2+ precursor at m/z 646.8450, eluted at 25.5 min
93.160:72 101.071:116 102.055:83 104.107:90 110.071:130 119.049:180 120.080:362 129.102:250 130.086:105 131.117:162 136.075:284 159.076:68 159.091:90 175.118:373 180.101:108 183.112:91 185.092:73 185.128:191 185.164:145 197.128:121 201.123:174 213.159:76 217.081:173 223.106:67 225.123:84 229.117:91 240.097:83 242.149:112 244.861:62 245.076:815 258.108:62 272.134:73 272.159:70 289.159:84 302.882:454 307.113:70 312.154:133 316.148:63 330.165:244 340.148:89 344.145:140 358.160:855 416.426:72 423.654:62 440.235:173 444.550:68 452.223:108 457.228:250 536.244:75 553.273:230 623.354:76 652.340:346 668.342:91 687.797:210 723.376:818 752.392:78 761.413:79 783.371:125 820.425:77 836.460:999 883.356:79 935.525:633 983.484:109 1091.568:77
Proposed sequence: (ac)-SDIVIAVTYNR
Estimated confidence: 80%
Peak identities:
93.160 72 none
101.071 116 none
102.055 83 a1
104.107 90 none
110.071 130 none
119.049 180 none
120.080 362 none
129.102 250 none
130.086 105 none
131.117 162 none
136.075 284 imm(Y)
159.076 68 none
159.091 90 none
175.118 373 y1
180.101 108 none
183.112 91 int. VT-H2O
185.092 73 none
185.128 191 int. IA
185.164 145 int. IV-CO
197.128 121 none
201.123 174 int. VT
213.159 76 int. IV
217.081 173 a2
223.106 67 none
225.123 84 none
229.117 91 int. DI
240.097 83 none
242.149 112 none
244.861 62 none
245.076 815 b2
258.108 62 none
272.134 73 y2-NH3
272.159 70 int. AVT
289.159 84 y2
302.882 454 none
307.113 70 none
312.154 133 none
316.148 63 none
330.165 244 a3
340.148 89 b3-H2O
344.145 140 none
358.160 855 b3
416.426 72 none
423.654 62 none
440.235 173 none
444.550 68 none
452.223 108 y3
457.228 250 b4
536.244 75 y4-NH3
553.273 230 y4
623.354 76 none
652.340 346 y5
668.342 91 none
687.797 210 none
723.376 818 y6
752.392 78 none
761.413 79 none
783.371 125 none
820.425 77 none
836.460 999 y7
883.356 79 none
935.525 633 y8
983.484 109 none
1091.568 77 none

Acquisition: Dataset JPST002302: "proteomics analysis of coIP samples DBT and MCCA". The sample is from Mus musculus. Conditions of this sample: genotype: wild type; treatment: anti-MCCA antibody pull-down. The peptides come from proteins digested with trypsin. Setup: Q Exactive, HCD.